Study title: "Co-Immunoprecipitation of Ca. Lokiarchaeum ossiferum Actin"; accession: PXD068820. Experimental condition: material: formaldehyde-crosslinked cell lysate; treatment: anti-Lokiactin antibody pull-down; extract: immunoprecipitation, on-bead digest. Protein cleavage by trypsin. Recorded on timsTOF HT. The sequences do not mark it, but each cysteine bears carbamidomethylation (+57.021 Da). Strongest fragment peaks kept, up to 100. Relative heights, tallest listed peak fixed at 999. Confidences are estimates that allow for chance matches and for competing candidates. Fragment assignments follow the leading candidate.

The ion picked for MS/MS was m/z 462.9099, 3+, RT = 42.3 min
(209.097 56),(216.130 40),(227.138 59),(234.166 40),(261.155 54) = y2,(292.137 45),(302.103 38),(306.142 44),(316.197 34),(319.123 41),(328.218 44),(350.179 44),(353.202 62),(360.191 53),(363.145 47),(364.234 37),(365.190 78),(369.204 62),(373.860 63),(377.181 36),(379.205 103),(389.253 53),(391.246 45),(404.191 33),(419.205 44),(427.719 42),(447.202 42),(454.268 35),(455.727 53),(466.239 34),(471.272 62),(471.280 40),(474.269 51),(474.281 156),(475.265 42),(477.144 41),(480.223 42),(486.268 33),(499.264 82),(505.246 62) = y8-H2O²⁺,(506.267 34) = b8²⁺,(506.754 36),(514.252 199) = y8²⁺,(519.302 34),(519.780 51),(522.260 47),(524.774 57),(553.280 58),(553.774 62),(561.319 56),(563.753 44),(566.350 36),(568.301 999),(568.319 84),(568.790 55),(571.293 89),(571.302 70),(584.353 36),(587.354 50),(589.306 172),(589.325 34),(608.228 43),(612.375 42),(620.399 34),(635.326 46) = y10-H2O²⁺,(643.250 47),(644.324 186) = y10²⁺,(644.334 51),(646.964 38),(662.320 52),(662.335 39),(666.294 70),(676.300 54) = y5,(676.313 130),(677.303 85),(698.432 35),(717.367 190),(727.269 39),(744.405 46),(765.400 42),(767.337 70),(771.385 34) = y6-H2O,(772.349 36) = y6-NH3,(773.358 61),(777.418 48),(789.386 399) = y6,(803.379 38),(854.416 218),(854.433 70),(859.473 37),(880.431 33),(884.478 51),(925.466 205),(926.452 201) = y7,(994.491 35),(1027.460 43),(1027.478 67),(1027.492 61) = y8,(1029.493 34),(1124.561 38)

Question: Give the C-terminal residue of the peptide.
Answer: K, lysine.

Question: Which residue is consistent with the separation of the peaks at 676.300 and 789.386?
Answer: The interval measures 113.086 and matches leucine or isoleucine (L/I), residue mass 113.084.

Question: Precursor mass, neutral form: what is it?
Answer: 1385.708 Da, obtained as 3 × (m/z − 1.00728).

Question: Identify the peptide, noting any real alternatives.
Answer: VFLTHINWDNK (confident, 99%)

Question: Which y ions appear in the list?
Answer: y2, y5, y6, y7, y8 and y10.

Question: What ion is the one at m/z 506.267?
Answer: The peak at m/z 506.267 is b8²⁺: the first 8 residues (VFLTHINW), charge 2+.

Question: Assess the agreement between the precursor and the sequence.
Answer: From the calculated m/z, 462.9103, an error of -0.9 ppm follows.

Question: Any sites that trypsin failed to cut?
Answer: None present.